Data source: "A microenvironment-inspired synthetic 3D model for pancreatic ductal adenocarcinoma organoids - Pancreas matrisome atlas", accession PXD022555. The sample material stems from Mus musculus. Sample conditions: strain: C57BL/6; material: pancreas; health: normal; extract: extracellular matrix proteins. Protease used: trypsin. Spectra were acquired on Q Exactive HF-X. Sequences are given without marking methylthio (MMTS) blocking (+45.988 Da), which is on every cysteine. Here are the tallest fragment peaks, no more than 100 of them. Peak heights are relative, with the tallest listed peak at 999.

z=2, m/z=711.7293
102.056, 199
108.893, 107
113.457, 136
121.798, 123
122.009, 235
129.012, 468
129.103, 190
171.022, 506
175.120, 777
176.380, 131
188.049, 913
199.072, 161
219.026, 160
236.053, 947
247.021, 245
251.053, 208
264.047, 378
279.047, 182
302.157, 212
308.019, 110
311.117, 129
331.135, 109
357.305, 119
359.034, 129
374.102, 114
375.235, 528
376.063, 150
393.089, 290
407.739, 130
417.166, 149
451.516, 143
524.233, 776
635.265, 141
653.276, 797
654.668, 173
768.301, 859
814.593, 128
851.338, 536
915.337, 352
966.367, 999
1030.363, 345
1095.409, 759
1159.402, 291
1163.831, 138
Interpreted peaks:
102.06: immonium E
175.12: y1
236.05: a2
247.02: b2-NH3
251.05: int. CE-CO
264.05: b2
279.05: int. CE
375.24: y3
376.06: b3-NH3
393.09: b3
524.23: y4
635.27: y5-H2O
653.28: y5
768.30: y6
851.34: y7-CH4SO
915.34: y7
966.37: y8-CH4SO
1030.36: y8
1095.41: y9-CH4SO
1159.40: y9
Leading candidate: NCEDM(ox)DECSIR
How sure: confident, 99%
Elemental formula: C50H83N15O23S5 | Monoisotopic mass: 1421.4390 Da | Error: +3.6 ppm | Intensity explained: 67% | Backbone bonds with an ion: 8 of 10 | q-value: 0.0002